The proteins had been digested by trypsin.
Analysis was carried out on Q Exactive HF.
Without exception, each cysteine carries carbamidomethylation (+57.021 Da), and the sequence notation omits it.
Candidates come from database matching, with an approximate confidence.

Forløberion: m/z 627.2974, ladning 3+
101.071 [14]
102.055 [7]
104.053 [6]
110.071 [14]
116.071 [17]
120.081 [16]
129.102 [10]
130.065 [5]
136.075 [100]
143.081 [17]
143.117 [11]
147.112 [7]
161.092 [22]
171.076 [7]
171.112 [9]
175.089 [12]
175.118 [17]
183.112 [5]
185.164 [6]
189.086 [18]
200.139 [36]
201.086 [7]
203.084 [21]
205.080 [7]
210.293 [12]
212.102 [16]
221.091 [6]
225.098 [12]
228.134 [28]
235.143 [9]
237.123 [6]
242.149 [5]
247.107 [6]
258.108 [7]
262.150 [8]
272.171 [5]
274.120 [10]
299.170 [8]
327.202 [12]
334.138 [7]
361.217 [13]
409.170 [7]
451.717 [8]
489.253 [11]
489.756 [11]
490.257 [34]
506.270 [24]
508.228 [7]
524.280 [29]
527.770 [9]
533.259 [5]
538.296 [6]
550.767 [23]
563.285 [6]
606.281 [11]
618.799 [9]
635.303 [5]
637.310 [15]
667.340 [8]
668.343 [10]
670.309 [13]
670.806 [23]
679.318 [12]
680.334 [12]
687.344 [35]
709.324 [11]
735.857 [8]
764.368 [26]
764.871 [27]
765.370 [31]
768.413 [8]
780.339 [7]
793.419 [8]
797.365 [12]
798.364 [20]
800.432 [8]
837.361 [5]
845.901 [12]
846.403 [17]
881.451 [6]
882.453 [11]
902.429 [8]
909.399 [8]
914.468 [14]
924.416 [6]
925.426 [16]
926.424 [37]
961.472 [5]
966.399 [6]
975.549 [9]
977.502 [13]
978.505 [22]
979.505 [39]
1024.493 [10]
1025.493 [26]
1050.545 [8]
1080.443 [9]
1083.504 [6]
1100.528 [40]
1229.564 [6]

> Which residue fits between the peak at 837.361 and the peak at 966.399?
The interval measures 129.038 and matches glutamate (E), residue mass 129.043.

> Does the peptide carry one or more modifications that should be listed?
No, there is none to report.

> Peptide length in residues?
It has 16 residues.

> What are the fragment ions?
175.118  y1+
262.150  y2+
361.217  y3+
524.280  y4+
687.344  y5+
800.432  y6+
914.468  y7+
1100.528  y9+
550.767  y9++
225.098  b2+
508.228  b4+
780.339  b7+
837.361  b8+
966.399  b9+
1080.443  b10+
506.270  y4-H2O+
1025.493  y8-H2O+
1083.504  y9-NH3+
606.281  y10-NH3++
101.071  immonium Q
102.055  immonium E
110.071  immonium H
136.075  immonium Y

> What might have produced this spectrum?
HSPWSGQGENLYYVSR
Chance of being right: 99%
Competing matches: none
Probable co-eluting peptide: MAAPNVETYVR (2+, m/z 625.81): b2+ 203.084, b3+ 274.120, y4+ 538.296, y5+ 667.340, y8+ 977.502